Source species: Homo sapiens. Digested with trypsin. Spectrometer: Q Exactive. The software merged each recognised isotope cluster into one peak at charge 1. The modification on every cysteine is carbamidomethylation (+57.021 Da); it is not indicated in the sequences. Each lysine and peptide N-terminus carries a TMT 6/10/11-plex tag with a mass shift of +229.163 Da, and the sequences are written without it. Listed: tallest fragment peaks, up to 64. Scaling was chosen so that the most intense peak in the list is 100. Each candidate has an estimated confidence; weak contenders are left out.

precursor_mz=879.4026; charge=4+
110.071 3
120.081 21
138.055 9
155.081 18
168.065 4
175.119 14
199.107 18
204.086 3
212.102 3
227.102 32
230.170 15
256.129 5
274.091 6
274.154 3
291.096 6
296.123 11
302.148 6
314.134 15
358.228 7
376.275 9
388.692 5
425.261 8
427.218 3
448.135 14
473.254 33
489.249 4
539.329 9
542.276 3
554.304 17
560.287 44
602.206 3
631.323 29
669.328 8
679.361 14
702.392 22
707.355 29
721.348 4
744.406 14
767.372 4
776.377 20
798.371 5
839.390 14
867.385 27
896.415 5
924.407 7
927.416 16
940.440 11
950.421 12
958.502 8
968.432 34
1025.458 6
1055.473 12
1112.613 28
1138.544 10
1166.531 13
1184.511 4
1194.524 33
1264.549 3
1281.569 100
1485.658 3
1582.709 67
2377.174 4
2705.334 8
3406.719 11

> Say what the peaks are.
[(1281.569, "y10"), (1582.709, "y13"), (560.287, "b4"), (968.432, "b7"), (1194.524, "b9"), (473.254, "b3"), (227.102, "int(PE)"), (707.355, "b5"), (867.385, "b6"), (120.081, "imm. F"), (199.107, "int(TP)"), (155.081, "int(GP)"), (554.304, "y4"), (927.416, "y7"), (230.170, "whole tag"), (314.134, "int(PES)"), (839.390, "a6"), (679.361, "a5"), (175.119, "y1"), (1166.531, "a9"), (1055.473, "y8"), (950.421, "b7-H2O"), (940.440, "a7"), (296.123, "int(PES-H2O)"), (669.328, "y5"), (425.261, "y3"), (358.228, "b2"), (302.148, "int(PGF)"), (256.129, "int(PGT)"), (798.371, "y6"), (1184.511, "y9"), (542.276, "b4-H2O"), (110.071, "imm. H"), (427.218, "int(PESL)"), (212.102, "int(GPG)"), (1485.658, "y12"), (1264.549, "y10-NH3")]

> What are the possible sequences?
GADSFCTPEPESLGPGTPGFPEQEEDELHR (prob. 0.99)

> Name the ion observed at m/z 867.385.
At m/z 867.385: b6, corresponding to the first 6 residues (GADSFC), charge 1+.